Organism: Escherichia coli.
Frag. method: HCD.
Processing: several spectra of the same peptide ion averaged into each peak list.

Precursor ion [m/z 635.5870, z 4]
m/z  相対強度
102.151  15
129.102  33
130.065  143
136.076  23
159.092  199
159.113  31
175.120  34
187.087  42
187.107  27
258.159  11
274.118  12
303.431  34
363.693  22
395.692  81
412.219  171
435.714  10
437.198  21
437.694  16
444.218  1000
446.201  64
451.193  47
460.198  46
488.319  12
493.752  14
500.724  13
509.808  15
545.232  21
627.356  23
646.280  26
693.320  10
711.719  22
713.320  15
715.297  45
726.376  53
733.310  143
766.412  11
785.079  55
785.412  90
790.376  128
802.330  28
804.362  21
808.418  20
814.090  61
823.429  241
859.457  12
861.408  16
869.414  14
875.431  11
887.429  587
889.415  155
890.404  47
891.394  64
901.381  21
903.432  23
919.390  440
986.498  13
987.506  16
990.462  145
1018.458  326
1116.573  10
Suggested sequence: VSGYAVRFNSLTKEQQQDVITR - 0.90
Modifications: none | Explained intensity: 8% | Bonds covered: 7 of 21 | Protein: Formate acetyltransferase 1 (pflB, P09373) | Protein positions: 733-754 | Taxon: Escherichia coli | Stretches of unproven order: G3-Y4, A5-K13, E14-Q15, Q16-D18, V19-T21
Assignments: 175.12 y1+; 488.32 y4+; 859.46 y7+; 1116.57 y9+; 711.72 y18+++; 785.08 y20+++; 814.09 y21+++; 187.11 b2+; 258.16 y2-H2O+; 159.11 a2+; 136.08 immonium Y; 785.41 y20+++ iso1